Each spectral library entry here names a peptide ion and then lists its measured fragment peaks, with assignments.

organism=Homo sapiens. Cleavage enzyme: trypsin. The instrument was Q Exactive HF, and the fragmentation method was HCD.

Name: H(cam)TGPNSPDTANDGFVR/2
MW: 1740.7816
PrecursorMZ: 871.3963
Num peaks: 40
110.072 8 Imm-H
112.051 12
122.071 11
150.066 7
167.093 100 a1
175.118 17 y1
212.102 6 internal PN
217.674 42
223.119 7
235.083 8
251.114 24
252.109 8
268.140 23 a2
292.104 22
296.135 71 b2
302.153 8
302.184 5
318.118 7
478.276 58 y4
564.252 10 b5
633.273 9 b6-H2O
708.342 5
723.830 5 y14^2
774.346 6 y15^2
839.716 5
839.870 26
840.387 22
848.881 19
849.896 11
853.873 11
862.395 31 precursor-H2O^2
862.891 43 precursor-NH3^2
879.435 22 y8
931.549 6
1091.510 26 y10
1178.531 13 y11
1389.629 9 y13
1446.661 40 y14
1547.692 16 y15
1557.679 10
Estimated confidence: 85%
Competing matches: (cam)-HTGPNSPDTANDGFVR 5%